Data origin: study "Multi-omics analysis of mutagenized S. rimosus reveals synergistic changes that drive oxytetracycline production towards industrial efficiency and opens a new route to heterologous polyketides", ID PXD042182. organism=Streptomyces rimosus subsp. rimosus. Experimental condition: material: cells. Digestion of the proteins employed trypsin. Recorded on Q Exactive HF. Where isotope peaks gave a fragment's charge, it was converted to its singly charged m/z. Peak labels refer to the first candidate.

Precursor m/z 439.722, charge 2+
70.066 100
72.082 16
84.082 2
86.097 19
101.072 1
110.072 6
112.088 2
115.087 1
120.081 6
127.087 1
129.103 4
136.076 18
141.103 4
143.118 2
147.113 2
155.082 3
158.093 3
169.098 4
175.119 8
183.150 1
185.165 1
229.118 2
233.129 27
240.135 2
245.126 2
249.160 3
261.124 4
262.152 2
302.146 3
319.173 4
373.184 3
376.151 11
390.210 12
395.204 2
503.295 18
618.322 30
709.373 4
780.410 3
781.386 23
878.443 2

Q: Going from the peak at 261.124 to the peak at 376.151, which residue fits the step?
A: The residue mass of aspartate (D) is 115.027, which matches the gap of 115.027.

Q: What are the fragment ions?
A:
m/z 70.066: immonium P
m/z 86.097: immonium L/I
m/z 112.088: immonium R-NH3
m/z 136.076: immonium Y
m/z 158.093: y(1)-NH3
m/z 175.119: y(1)
m/z 229.118: int(DI)
m/z 233.129: a(2)
m/z 245.126: y(2)-NH3
m/z 261.124: b(2)
m/z 262.152: y(2)
m/z 302.146: y(3)-NH3
m/z 319.173: y(3)
m/z 373.184: y(4)-NH3
m/z 376.151: b(3)
m/z 390.210: y(4)
m/z 503.295: y(5)
m/z 618.322: y(6)
m/z 781.386: y(7)
m/z 878.443: p

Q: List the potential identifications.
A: PYDIAGSR
ID confidence: 99%